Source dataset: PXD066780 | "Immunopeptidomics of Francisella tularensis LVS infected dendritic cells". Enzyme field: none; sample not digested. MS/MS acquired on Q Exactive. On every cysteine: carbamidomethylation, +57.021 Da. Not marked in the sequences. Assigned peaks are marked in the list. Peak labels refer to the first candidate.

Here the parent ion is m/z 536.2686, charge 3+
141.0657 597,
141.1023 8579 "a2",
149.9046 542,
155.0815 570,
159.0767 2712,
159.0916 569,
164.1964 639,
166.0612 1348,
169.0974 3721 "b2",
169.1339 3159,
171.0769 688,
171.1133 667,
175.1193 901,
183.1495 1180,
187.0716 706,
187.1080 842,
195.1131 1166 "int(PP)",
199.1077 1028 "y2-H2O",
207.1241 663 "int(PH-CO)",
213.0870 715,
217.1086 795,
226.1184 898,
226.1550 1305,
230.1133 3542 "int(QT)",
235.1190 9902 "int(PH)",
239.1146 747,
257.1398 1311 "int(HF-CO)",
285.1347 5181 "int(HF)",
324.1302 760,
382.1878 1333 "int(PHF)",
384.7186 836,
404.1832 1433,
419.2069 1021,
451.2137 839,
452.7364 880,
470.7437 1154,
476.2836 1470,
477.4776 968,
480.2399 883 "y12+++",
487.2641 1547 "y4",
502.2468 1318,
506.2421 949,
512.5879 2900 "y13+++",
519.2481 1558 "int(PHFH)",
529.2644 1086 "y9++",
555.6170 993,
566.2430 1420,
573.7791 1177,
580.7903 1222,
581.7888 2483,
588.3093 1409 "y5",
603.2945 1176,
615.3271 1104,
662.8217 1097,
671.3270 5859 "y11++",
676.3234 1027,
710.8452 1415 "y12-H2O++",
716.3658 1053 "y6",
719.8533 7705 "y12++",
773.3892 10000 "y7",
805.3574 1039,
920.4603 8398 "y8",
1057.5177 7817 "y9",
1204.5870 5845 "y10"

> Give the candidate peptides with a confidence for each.
APPHFHFGQTNRTP (confident)